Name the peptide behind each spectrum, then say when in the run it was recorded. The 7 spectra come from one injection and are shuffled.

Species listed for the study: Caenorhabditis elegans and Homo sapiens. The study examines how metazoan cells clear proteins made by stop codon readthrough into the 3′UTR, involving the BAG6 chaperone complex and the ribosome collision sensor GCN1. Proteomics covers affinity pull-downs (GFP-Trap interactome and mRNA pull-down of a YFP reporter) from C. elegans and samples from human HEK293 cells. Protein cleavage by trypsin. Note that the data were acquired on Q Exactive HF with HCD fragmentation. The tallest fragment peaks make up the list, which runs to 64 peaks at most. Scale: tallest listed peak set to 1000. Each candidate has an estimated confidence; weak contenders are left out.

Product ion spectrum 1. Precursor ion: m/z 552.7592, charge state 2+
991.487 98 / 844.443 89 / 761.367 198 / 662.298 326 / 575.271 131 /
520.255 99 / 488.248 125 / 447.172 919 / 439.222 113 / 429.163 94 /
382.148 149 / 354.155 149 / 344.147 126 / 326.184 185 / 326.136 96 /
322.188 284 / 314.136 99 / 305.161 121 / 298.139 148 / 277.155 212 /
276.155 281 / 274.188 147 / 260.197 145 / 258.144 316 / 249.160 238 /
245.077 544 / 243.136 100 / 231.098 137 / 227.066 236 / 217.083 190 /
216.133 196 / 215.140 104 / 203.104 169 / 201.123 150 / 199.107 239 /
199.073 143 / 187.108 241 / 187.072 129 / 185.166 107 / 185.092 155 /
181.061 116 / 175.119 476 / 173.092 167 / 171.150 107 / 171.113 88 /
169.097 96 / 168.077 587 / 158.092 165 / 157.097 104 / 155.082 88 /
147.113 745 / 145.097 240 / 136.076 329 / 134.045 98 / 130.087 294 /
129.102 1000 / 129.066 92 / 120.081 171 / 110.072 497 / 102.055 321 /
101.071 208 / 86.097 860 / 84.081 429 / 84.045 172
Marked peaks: 134.045: y1 +D | 447.172: y4 +PTD | 575.271: y5 +K | 662.298: y6 +S | 761.367: y7 +V | 245.077: b2 +ED | 344.147: b3 +V | 429.163: y4-H2O | 227.066: b2-H2O | 326.136: b3-H2O | 102.055: a1 | 217.083: a2 | 314.136: PTD internal | 84.045: immonium E-H2O | 84.081: immonium K-NH3
Proposed sequence: EDVVSKPTDD (prob. 0.99)
Eluted at 28.7 min

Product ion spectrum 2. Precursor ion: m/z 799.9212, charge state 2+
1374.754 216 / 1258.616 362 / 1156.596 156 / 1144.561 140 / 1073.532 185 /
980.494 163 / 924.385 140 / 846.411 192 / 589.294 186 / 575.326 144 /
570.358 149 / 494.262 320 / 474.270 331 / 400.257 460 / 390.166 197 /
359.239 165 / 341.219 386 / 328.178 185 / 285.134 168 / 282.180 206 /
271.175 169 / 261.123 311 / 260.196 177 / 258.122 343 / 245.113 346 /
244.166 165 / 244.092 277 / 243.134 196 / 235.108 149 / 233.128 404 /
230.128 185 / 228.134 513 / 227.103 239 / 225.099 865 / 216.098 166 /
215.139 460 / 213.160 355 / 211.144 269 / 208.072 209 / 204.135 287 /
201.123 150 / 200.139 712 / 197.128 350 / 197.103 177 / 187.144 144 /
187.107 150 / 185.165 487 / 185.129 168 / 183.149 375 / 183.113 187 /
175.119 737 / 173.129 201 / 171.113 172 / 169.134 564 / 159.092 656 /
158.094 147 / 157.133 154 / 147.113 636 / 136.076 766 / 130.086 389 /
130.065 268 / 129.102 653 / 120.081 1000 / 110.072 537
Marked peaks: 175.119: y1 +R | 359.239: y3 +IA | 474.270: y4 +D | 589.294: y5 +N[Deamidated] | 846.411: y7 +WA | 1073.532: y10 +GGI | 1258.616: y12 +NA | 228.134: b2 +NL | 341.219: b3 +I | 158.094: y1-NH3 | 200.139: a2 | 159.092: immonium W
Proposed sequence: NLINAGGIWAN[Deamidated]DIAR (prob. 0.99)
Eluted at 134.7 min

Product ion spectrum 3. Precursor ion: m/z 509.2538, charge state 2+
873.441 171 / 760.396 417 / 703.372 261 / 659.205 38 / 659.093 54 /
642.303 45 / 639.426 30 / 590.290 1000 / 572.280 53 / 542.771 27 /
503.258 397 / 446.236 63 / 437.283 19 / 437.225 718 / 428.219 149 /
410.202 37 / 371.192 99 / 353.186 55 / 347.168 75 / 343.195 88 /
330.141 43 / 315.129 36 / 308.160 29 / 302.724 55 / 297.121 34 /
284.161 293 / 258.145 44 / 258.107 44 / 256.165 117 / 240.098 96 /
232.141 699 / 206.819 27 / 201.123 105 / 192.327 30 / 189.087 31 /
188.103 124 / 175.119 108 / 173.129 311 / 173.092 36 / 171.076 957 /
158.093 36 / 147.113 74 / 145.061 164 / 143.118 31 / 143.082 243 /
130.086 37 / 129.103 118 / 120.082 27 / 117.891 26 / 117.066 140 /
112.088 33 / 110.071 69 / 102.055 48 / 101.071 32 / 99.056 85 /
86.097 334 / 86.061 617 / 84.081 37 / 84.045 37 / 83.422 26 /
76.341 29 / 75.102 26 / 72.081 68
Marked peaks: 175.119: y1 +R | 232.141: y2 +G | 347.168: y3 +D | 446.236: y4 +V | 503.258: y5 +G | 590.290: y6 +S | 703.372: y7 +L | 760.396: y8 +G | 873.441: y9 +P[Oxidation] | 437.225: y9++ | 145.061: b2 +GS | 258.107: b3 +P[Oxidation] | 315.129: b4 +G | 158.093: y1-NH3 | 330.141: y3-NH3 | 572.280: y6-H2O | 240.098: b3-H2O | 297.121: b4-H2O | 410.202: b5-H2O | 117.066: a2 | 143.082: P[Oxidation]G-CO internal | 171.076: P[Oxidation]G internal | 173.129: LS-CO internal | 201.123: LS internal | 258.145: GLS internal | 284.161: P[Oxidation]GL internal | 371.192: SP[Oxidation]GL internal | 72.081: immonium V | 86.097: immonium L/I | 112.088: immonium R-NH3
Proposed sequence: GSP[Oxidation]GLSGVDGR (prob. 0.90)
Eluted at 31.7 min

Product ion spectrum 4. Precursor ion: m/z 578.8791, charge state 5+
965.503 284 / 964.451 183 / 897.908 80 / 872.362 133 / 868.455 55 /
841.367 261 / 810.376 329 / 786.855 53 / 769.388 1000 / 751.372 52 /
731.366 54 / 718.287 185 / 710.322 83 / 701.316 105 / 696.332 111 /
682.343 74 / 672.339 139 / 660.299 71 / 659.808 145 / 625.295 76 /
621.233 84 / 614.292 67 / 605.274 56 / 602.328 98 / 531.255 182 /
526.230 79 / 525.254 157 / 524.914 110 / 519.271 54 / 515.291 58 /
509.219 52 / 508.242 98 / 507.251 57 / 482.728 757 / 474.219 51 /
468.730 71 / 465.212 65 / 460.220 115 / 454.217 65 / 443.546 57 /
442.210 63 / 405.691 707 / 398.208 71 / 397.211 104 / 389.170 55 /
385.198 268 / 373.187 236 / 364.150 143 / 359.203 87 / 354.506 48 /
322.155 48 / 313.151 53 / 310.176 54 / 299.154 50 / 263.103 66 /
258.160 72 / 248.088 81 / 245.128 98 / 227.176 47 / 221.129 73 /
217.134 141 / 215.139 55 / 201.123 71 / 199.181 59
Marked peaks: 310.176: y2 +YK | 397.211: y3 +S | 672.339: y5 +FQ | 769.388: y6 +P | 385.198: y6++ | 868.455: y7 +V | 965.503: y8 +P | 389.170: b4 | 526.230: b5 +H | 625.295: b6 +V | 313.151: b6++ | 696.332: b7 +A | 810.376: b8 +N | 405.691: b8++ | 454.217: b9++ +P | 964.451: b10 +G | 482.728: b10++ | 322.155: b10+++ | 531.255: b11++ +P | 354.506: b11+++ | 710.322: b14++ +PC[Carbamidomethyl]T | 841.367: b16++ +FD | 897.908: b17++ +L | 507.251: y4-H2O | 508.242: y4-NH3 | 751.372: y6-H2O | 474.219: b10-NH3++ | 701.316: b14-H2O++ | 217.134: PF-CO internal | 245.128: PF internal | 263.103: FD internal | 364.150: TFD internal | 373.187: PFQ internal | 460.220: PFQS internal | 509.219: PGPPC[Carbamidomethyl] internal | 621.233: PC[Carbamidomethyl]TFD internal | 718.287: PPC[Carbamidomethyl]TFD internal
Proposed sequence: GHGHHVANPGPPC[Carbamidomethyl]TFDLMPVPFQSYK (prob. 0.99)
Eluted at 128.6 min

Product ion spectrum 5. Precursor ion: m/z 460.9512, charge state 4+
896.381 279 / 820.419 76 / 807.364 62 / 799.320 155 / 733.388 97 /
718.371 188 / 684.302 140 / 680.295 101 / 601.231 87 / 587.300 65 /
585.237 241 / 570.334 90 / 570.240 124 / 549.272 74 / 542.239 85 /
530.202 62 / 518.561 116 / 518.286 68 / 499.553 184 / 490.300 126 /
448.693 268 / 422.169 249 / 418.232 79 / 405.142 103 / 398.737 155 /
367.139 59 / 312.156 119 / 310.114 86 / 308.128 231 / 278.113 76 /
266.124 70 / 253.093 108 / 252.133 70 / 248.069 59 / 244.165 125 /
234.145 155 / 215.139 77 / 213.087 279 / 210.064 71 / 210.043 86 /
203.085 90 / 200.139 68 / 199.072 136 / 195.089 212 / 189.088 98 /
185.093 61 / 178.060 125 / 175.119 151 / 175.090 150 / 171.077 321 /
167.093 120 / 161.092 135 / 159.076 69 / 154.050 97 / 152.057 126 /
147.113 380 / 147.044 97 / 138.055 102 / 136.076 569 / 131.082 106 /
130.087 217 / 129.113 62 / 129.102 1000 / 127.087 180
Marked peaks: 147.113: y1 +K | 422.169: y3 +N[Deamidated]C[Carbamidomethyl] | 585.237: y4 +Y | 684.302: y5 +V | 799.320: y6 +D | 896.381: y7 +P | 448.693: y7++ | 680.295: y11++ | 499.553: y12+++ +H | 518.561: y13+++ +G | 542.239: y14+++ +A | 129.102: y1-H2O | 130.087: y1-NH3 | 405.142: y3-NH3 | 199.072: b2-H2O | 570.240: b11-H2O++ | 189.088: a2 | 266.124: AGH internal | 310.114: GHD internal | 312.156: PDV internal | 136.076: immonium Y
Proposed sequence: ESAGHDGYKPDVYN[Deamidated]C[Carbamidomethyl]K (prob. 0.99)
Eluted at 36.9 min

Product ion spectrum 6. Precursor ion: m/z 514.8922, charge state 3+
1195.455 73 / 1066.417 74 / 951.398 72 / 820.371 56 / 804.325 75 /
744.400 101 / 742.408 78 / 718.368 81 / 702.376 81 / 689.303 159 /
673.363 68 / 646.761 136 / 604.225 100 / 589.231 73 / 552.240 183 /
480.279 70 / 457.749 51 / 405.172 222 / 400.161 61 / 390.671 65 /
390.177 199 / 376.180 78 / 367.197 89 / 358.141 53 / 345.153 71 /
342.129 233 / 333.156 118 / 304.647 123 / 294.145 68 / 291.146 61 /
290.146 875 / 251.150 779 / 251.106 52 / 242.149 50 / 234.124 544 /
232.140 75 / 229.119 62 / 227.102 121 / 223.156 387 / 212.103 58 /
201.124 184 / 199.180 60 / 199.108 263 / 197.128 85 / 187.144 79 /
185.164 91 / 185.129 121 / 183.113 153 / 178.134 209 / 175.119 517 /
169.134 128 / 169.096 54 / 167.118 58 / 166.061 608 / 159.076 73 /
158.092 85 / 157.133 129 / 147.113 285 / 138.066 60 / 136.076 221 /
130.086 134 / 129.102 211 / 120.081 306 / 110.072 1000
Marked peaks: 175.119: y1 +R | 290.146: y2 +D | 405.172: y3 +N[Deamidated] | 552.240: y4 +F | 689.303: y5 +H | 345.153: y5++ | 804.325: y6 +D | 951.398: y7 +F | 1066.417: y8 +D | 1195.455: y9 +E | 646.761: y10++ +P | 251.150: b2 +LH | 158.092: y1-NH3 | 589.231: y9-H2O++ | 223.156: a2 | 199.108: PE-CO internal | 227.102: PE internal | 342.129: PED internal | 400.161: FDH internal | 604.225: PEDFD internal | 110.072: immonium H | 120.081: immonium F
Proposed sequence: LHPEDFDHFN[Deamidated]DR (prob. 0.99)
Eluted at 70.4 min

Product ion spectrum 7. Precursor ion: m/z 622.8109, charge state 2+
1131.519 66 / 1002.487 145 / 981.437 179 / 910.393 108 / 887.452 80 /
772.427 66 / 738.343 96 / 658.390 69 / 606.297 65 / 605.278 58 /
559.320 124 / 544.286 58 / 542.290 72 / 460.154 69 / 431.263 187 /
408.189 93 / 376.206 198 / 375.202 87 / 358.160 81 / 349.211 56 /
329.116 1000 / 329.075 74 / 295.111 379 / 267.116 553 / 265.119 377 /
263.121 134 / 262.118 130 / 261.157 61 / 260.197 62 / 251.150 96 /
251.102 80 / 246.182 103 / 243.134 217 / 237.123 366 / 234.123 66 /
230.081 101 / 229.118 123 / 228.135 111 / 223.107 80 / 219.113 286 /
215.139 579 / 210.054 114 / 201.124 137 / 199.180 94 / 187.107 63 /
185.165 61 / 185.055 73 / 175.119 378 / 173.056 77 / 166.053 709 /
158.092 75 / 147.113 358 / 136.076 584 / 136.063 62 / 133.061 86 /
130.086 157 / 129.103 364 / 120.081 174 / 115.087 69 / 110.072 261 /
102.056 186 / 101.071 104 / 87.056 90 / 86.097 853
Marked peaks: 147.113: y1 +K | 260.197: y2 +L | 431.263: y4 +GN | 559.320: y5 +Q | 658.390: y6 +V | 772.427: y7 +N | 887.452: y8 +N[Deamidated] | 1002.487: y9 +D | 1131.519: y10 +E | 243.134: b2 +LE | 358.160: b3 +D | 129.103: y1-H2O | 130.086: y1-NH3 | 542.290: y5-NH3 | 215.139: a2 | 86.097: immonium L/I | 87.056: immonium N | 101.071: immonium Q | 102.056: immonium E
Proposed sequence: LEDN[Deamidated]NVQGNLK (prob. 0.85); LEDNN[Deamidated]VQGNLK (prob. 0.10)
Localization is not certain.
Eluted at 41.5 min